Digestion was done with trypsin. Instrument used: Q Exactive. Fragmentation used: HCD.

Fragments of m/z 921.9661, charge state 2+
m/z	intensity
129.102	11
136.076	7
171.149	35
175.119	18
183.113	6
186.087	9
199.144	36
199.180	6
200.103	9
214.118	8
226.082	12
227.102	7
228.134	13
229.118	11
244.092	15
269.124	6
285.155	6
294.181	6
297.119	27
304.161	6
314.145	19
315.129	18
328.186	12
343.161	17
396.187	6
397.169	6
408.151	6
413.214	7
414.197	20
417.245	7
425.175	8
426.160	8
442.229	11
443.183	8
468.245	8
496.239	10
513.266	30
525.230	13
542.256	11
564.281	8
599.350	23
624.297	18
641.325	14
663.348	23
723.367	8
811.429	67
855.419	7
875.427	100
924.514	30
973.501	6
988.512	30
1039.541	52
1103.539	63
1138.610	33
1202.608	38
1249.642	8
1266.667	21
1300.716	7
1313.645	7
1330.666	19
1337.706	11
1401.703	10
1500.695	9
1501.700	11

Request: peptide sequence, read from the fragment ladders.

The precursor at m/z 921.9661 with charge 2+ has a neutral mass of 1841.918 Da.

y ions read from the C-terminal end; the starting point is water plus a proton (19.018):
y1 175.119: +156.101 = R
y2 304.161: +129.042 = E
y3 417.245: +113.084 = L/I
y4 564.281: +147.036 = M(+15.99)
y5 663.348: +99.067 = V
y7 875.427: +212.079 = tentatively D + P, order unknown
y8 988.512: +113.085 = L/I
y9 1103.539: +115.027 = D
y10 1202.608: +99.069 = V
y11 1330.666: +128.058 = Q
y12 1401.703: +71.037 = A
MH+ exceeds the last y ion by 441.22, corresponding to a gap, not read here

The b ladder begins at 1.007 (a proton) and is read from the N-terminus:
b2 199.144: +198.137 = possibly V + V
b3 328.186: +129.042 = E
b4 442.229: +114.043 = N
b5 513.266: +71.037 = A
b6 641.325: +128.059 = Q
b8 855.419: +214.094 = tentatively D + V, order unknown

What the steps support is <198.137>ENAQVDL<212.079>VM[Oxidation]LER; they leave the rest open. Mass does not tell L from I, so L stands for either.

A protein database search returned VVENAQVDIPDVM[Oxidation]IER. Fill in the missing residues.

VV weighs 198.137, for the gap of 198.137.
PD weighs 212.080, for the gap of 212.079.
Whole peptide: calculated 1841.919 Da, measured 1841.918.

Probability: 99%
Marked peaks: {"y1": 175.119, "y2": 304.161, "y3": 417.245, "y4": 564.281, "y5": 663.348, "y7": 875.427, "y8": 988.512, "y9": 1103.539, "y10": 1202.608, "y11": 1330.666, "y12": 1401.703, "b2": 199.144, "b3": 328.186, "b4": 442.229, "b5": 513.266, "b6": 641.325, "b8": 855.419, "y5-64": 599.350, "y7-64": 811.429, "y8-64": 924.514, "y9-64": 1039.541, "y10-64": 1138.610, "y11-64": 1266.667, "y11-17": 1313.645, "y12-64": 1337.706, "b5-17": 496.239, "b6-17": 624.297, "b7-17": 723.367, "a2": 171.149, "int NA": 186.087, "int AQ": 200.103, "int EN-18": 226.082, "int QV": 228.134, "int VE": 229.118, "int EN": 244.092, "int ENA-18": 297.119, "int NAQ": 314.145, "int ENA": 315.129, "int VEN": 343.161, "int NAQV": 413.214, "int VENA": 414.197}